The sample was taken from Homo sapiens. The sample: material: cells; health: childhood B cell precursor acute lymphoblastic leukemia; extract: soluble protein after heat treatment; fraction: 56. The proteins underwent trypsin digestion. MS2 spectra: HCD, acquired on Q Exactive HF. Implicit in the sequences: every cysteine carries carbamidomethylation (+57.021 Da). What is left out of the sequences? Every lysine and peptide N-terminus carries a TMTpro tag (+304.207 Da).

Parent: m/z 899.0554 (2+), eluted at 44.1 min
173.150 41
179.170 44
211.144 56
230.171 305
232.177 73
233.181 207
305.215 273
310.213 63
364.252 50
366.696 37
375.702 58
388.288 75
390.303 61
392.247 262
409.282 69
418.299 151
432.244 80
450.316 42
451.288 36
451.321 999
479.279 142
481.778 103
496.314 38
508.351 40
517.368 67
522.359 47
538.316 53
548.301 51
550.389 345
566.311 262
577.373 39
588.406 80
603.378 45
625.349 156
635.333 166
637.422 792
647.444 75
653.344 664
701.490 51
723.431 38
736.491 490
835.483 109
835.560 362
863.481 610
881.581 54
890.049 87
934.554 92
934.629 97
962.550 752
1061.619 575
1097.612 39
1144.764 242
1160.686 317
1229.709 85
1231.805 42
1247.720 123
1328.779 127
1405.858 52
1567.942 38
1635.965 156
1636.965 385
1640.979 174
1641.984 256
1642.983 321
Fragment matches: 451.321 y1 +K | 550.389 y2 +V | 637.422 y3 +S | 736.491 y4 +V | 835.560 y5 +V | 934.629 y6 +V | 1144.764 y8 +PL | 1231.805 y9 +S | 1405.858 y11 +SS | 392.247 b1 +S | 479.279 b2 +S | 566.311 b3 +S | 653.344 b4 +S | 863.481 b6 +PL | 962.550 b7 +V | 1061.619 b8 +V | 1160.686 b9 +V | 1247.720 b10 +S | 548.301 b3-H2O | 635.333 b4-H2O | 1229.709 b10-H2O | 1328.779 b11-H2O | 364.252 a1 | 451.288 a2 | 538.316 a3 | 625.349 a4 | 835.483 a6 | 934.554 a7 | 890.049 parent-H2O++ | 211.144 int PL | 310.213 int PLV | 409.282 int PLVV | 508.351 int PLVVV | 305.215 intact tag
Rank 1: SSSSPLVVVSVK
Estimated confidence: 0.99
PTMs: only the fixed ones; Molecular formula: C68[13C]14H143N15[15N]4O24; Theoretical neutral mass: 1796.0904 Da; Bond coverage: 10 of 11; Source protein: RAD51-associated protein 1 (RAD51AP1, Q96B01); Protein positions: 315-326; Taxon: Homo sapiens; Precursor neutral mass: 1796.096 Da; Residues whose order the peaks leave open: P5-L6